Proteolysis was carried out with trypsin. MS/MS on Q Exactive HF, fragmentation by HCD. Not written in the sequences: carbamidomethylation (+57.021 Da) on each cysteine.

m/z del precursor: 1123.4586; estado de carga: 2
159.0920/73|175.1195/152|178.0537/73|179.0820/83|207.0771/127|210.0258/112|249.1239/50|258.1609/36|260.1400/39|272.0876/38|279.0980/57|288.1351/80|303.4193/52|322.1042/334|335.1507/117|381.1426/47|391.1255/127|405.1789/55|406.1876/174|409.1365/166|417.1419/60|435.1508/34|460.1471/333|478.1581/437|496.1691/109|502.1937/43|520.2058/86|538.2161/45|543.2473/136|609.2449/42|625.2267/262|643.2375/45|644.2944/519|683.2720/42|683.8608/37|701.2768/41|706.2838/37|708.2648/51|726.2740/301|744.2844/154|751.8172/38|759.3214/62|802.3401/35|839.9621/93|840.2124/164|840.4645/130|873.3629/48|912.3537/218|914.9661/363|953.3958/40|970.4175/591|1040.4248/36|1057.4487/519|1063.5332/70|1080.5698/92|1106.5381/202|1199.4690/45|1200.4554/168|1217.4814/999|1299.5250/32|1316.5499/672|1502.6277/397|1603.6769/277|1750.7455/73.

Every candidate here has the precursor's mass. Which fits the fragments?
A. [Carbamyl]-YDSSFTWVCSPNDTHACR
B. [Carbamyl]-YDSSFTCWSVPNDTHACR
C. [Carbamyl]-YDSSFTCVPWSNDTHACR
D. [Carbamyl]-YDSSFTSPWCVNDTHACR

A = [Carbamyl]-YDSSFTWVCSPNDTHACR. Series b and y, matched ions: 23 for A, 19 for B, 18 for C and 18 for D.

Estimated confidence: good
Ions assigned:
1217.4814 y10
1316.5499 y11
970.4175 y8
1057.4487 y9
644.2944 y5
478.1581 b4-H2O
1502.6277 y12
322.1042 b2
726.2740 b6-H2O
1603.6769 y13
625.2267 b5-H2O
912.3537 b7-H2O
406.1876 y3
1200.4554 y10-NH3
409.1365 b3
744.2844 b6
175.1195 y1
543.2473 y4
207.0771 b1
391.1255 b3-H2O
335.1507 y2
496.1691 b4
179.0820 a1
288.1351 int TW
159.0920 imm(W)
1750.7455 y14
759.3214 y6
249.1239 int FT
873.3629 y7
381.1426 a3
643.2375 b5
1199.4690 y10-H2O
609.2449 y10 2+
953.3958 y8-NH3
260.1400 int TW-CO
751.8172 y12 2+
1040.4248 y9-NH3
802.3401 y13 2+
1299.5250 y11-NH3